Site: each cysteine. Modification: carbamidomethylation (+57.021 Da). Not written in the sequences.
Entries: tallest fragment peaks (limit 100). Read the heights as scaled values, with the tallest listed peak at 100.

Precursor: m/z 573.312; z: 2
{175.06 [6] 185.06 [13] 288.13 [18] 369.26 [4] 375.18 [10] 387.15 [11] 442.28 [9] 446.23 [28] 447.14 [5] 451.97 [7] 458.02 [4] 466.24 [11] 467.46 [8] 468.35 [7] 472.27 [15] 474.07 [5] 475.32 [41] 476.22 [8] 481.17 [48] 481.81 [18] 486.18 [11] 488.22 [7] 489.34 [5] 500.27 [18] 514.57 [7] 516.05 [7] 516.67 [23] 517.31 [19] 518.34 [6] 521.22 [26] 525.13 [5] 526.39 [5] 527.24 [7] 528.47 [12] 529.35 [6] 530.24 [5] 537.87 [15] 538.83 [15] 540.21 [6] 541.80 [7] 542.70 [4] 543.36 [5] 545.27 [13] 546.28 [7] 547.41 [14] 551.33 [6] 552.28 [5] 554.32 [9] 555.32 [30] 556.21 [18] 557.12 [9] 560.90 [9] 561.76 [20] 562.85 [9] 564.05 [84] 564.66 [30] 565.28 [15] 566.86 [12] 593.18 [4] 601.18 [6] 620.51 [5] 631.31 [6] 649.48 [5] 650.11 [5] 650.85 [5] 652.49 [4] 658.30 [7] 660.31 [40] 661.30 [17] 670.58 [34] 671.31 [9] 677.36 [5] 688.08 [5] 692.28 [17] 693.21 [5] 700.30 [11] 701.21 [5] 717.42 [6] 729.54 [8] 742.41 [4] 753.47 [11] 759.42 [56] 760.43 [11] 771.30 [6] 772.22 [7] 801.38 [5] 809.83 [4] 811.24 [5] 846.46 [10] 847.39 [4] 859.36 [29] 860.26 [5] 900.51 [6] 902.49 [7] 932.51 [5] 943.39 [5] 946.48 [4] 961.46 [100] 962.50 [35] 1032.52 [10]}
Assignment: LAN[+0.9840]SVDVASLR
Match probability: 98%
PTMs: deamidation on N3; Molecular formula: C48H84N14O18; Theoretical neutral mass: 1144.6088 Da; Matched intensity: 45%; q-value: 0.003; Measured neutral mass: 1144.609 Da
Peaks accounted for:
175.06: y1
288.13: y2
375.18: y3
446.23: y4
545.27: y5
660.31: y6
759.42: y7
846.46: y8
961.46: y9
481.17: y9 2+
1032.52: y10
516.67: y10 2+
185.06: b2
387.15: b4
486.18: b5
601.18: b6
700.30: b7
771.30: b8
527.24: y5-H2O
742.41: y7-NH3
564.05: prec-H2O 2+
447.14: y4 iso1
661.30: y6 iso1
701.21: b7 iso1
760.43: y7 iso1
847.39: y8 iso1
962.50: y9 iso1

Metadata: Protein digestion was performed with trypsin. MS2 fragmentation method: CID. MS2 resolution: low (0.5 m/z tolerance).